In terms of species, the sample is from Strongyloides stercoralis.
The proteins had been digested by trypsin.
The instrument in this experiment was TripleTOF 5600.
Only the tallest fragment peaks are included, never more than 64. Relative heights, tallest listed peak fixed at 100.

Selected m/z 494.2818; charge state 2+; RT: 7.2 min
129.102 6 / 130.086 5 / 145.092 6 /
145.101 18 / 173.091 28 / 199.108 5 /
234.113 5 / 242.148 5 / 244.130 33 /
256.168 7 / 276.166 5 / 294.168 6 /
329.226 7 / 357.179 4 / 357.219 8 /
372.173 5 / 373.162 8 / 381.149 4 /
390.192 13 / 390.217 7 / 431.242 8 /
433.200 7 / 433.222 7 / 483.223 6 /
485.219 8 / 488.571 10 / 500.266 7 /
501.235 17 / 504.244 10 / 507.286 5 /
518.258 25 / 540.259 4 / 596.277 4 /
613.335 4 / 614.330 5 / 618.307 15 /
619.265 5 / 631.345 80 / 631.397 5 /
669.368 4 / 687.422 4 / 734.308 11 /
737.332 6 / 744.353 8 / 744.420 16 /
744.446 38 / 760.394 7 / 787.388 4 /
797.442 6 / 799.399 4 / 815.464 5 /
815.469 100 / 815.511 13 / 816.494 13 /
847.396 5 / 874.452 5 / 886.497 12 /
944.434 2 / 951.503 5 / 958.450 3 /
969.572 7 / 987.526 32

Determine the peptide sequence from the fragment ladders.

The precursor, m/z 494.2818 with charge state 2+, has neutral mass 986.549 Da.

y-ion series, C-terminus onward, starting at 19.018 (water plus a proton):
y? 390.192: +371.174 = a gap of unknown composition
y? 518.258: +128.066 = Q
y? 631.345: +113.087 = L/I
y? 744.420: +113.075 = L/I
y? 815.464: +71.044 = A
y? 886.497: +71.033 = A
Step from the last y ion to MH+: 101.06 = T

Take a proton (1.007) as the start and read the b series from the N-terminus:
b2 173.091: +172.084 = possibly A + T (order not shown)
b3 244.130: +71.039 = A
b4 357.219: +113.089 = L/I

These singly charged ions give only part of the sequence: TAALLQ(371.174 Da). Mass does not tell L from I, so L stands for either.

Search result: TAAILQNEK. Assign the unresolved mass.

The gap of 371.174 is NEK, calculated 371.180.
The whole peptide comes to 986.540 Da, against 986.549 measured.

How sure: confident
Matched peaks: 631.345 (y5) | 244.130 (b3) | 173.091 (b2) | 518.258 (y4) | 501.235 (y4-NH3) | 744.420 (y6) | 390.192 (y3) | 886.497 (y8) | 357.219 (b4) | 256.168 (internal-AAI) | 129.102 (y1-H2O) | 797.442 (y7-H2O) | 130.086 (y1-NH3) | 815.464 (y7) | 613.335 (y5-H2O)